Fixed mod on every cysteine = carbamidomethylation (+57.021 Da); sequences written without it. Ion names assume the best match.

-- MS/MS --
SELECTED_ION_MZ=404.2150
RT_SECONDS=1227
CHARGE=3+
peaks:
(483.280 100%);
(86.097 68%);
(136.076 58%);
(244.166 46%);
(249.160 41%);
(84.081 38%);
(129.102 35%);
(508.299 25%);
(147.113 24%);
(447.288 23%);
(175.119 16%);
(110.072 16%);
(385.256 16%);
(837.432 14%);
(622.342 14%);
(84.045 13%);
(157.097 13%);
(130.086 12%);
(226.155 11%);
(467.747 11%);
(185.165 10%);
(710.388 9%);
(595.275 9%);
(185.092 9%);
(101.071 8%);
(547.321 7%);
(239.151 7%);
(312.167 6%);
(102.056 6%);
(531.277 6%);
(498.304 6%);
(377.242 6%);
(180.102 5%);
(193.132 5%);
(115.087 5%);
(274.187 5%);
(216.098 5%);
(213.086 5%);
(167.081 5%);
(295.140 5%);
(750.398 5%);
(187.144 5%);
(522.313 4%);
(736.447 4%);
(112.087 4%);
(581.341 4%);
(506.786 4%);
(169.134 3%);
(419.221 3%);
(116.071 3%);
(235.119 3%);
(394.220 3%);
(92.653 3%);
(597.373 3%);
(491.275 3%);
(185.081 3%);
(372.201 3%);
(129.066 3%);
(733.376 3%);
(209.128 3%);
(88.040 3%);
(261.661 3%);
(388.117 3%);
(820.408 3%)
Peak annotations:
mz,ion
175.119,y1
274.187,y2
508.299,y4
622.342,y5
750.398,y6
837.432,y7
419.221,y7++
467.747,y8++
312.167,y8+++
394.220,y3-NH3
491.275,y4-NH3
733.376,y6-NH3
820.408,y7-NH3
249.160,a2
84.045,immonium Q-NH3
86.097,immonium L/I
101.071,immonium Q
110.072,immonium H
112.087,immonium R-NH3
136.076,immonium Y
Candidates, best first:
1. YIPSQNPHVR [near certain]
Share of listed intensity explained: 40%
Bonds covered: 7 of 9
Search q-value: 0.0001
Stretches of unproven order: Y1-I2, P7-H8

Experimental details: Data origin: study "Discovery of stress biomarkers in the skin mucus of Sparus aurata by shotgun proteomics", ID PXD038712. Sample from Sparus aurata. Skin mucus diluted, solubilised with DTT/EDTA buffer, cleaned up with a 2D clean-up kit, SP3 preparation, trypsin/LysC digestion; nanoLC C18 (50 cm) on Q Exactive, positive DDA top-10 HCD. Digest: trypsin. MS used: Q Exactive.